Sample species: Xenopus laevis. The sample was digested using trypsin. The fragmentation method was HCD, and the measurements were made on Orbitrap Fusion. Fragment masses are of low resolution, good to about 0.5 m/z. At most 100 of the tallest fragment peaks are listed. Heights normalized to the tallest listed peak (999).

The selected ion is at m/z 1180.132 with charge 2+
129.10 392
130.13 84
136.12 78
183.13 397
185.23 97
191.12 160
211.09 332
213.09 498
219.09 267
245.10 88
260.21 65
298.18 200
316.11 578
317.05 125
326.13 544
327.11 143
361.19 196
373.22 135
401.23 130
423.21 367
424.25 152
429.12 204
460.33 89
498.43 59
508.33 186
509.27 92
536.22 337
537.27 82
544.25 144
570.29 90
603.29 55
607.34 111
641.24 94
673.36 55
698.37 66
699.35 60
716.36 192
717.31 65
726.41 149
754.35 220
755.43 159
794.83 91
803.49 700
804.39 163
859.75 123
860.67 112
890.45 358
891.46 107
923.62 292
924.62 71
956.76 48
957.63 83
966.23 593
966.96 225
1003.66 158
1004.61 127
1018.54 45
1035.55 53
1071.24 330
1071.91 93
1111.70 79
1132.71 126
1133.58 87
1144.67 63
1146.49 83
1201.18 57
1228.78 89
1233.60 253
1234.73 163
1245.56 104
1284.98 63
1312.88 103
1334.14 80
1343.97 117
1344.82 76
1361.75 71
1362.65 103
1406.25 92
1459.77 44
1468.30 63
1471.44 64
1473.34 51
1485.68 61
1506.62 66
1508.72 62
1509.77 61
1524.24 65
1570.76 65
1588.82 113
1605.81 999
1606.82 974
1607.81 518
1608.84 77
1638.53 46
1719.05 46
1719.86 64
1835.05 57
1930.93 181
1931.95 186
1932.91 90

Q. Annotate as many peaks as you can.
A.
y2 260.21
y3 361.19
y4 460.33
y6 716.36
y8 890.45
y9 1003.66
y10 1132.71
y11 1233.60
y12 1361.75
y13 1508.72
y14 1605.81
y17 1930.93
y17 2+ 966.23
y19 2+ 1071.24
y20 2+ 1144.67
b2 219.09
b3 316.11
b4 429.12
b6 641.24
b7 754.35
y1-H2O 129.10
y5-H2O 570.29
y6-H2O 698.37
y14-NH3 1588.82
b3-H2O 298.18
b5-H2O 508.33
a2 191.12
a4 401.23
a7 726.41
y7 or y14 2+ 803.49
y6 M+1 717.31
y8 M+1 891.46
y9 M+1 1004.61
y10 M+1 1133.58
y11 M+1 1234.73
y13 M+1 1509.77
y14 M+1 1606.82
y17 M+1 1931.95

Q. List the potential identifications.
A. AFPLPDIPFQTELSSQQVTLK
Conf.: confident

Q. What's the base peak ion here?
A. The ion at m/z 1605.81 is y14, corresponding to the last 14 residues (PFQTELSSQQVTLK), charge 1+.

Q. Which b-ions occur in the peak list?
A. b2, b3, b4, b6 and b7.

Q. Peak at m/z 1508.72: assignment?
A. Ion y13 is the peak at m/z 1508.72: the last 13 residues (FQTELSSQQVTLK), charge 1+.